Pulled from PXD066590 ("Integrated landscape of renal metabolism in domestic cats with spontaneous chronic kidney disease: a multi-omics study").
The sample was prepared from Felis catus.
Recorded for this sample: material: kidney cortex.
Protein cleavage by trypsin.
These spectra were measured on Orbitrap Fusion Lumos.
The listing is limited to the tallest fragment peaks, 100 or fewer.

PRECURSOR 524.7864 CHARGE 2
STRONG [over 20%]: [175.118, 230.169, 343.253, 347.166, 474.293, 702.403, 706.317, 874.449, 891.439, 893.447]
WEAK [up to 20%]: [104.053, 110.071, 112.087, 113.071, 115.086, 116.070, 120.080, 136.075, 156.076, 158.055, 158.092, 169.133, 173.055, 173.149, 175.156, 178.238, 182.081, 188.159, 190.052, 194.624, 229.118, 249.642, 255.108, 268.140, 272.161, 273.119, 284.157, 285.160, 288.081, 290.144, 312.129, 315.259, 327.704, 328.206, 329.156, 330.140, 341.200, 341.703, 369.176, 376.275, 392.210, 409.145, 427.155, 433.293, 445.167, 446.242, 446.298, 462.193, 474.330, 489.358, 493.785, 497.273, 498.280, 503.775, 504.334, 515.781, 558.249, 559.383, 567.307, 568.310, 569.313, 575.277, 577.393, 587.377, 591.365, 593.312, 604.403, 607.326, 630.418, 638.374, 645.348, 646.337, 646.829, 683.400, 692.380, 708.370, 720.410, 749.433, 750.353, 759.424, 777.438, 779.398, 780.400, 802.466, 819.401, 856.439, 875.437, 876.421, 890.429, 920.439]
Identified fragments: y1 175.118, y2 290.144, y3 347.166, y4 462.193, y5 575.277, y6 706.317, b1 343.253, b2 474.293, b3 587.377, b4 702.403, b5 759.424, b6 874.449, y1-NH3 158.092, y2-NH3 273.119, y3-H2O 329.156, y3-NH3 330.140, y4-NH3 445.167, y5-NH3 558.249, b6-H2O 856.439, a1 315.259, a2 446.298, a3 559.383, precursor-H2O++ 515.781, int(DG) 173.055, int(LD) 229.118, int(DGD) 288.081, immonium M 104.053, immonium R-NH3 112.087, intact tag 230.169
Putative peptide: [+229.1629]-LMLDGDR
ID confidence: 99%
Modified residues: a TMT 6/10/11-plex tag on the N-terminus
Formula: C41[13C]4H78N11[15N]O14S
Calculated mass: 1047.5586 Da
Precursor error: -0.3 ppm
Neutral mass: 1047.558 Da